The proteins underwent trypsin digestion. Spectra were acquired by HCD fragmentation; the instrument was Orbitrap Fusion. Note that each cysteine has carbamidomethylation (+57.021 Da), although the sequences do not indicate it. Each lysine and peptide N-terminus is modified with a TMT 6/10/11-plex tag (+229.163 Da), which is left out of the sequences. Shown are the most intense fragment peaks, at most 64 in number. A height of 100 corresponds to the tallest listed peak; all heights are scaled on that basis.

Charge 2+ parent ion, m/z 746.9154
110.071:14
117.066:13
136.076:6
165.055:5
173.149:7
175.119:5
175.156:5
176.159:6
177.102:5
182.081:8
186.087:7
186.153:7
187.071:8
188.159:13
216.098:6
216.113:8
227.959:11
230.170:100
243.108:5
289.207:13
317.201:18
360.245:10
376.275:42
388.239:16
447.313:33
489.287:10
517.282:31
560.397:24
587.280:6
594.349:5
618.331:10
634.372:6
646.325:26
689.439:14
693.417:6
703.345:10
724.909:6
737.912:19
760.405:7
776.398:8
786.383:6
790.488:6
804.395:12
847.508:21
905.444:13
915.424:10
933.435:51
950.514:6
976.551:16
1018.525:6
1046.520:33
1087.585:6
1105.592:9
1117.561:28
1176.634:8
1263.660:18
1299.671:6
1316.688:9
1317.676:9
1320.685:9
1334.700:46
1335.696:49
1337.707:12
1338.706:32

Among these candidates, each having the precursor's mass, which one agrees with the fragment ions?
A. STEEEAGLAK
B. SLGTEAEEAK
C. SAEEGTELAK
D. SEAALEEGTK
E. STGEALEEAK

SAEEGTELAK, choice C. Matched b and y ions per candidate: 8 for A, 6 for B, 18 for C, 6 for D and 6 for E.

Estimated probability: 99%
Identified fragments: {"376.28": "y1", "447.31": "y2", "560.40": "y3", "689.44": "y4", "790.49": "y5", "847.51": "y6", "976.55": "y7", "1105.59": "y8", "1176.63": "y9", "317.20": "b1", "388.24": "b2", "517.28": "b3", "646.33": "b4", "703.35": "b5", "804.40": "b6", "933.44": "b7", "1046.52": "b8", "1117.56": "b9", "1087.59": "y8-H2O", "786.38": "b6-H2O", "915.42": "b7-H2O", "289.21": "a1", "360.25": "a2", "489.29": "a3", "618.33": "a4", "776.40": "a6", "905.44": "a7", "1018.53": "a8", "737.91": "precursor-H2O++", "187.07": "internal EG", "230.17": "intact tag"}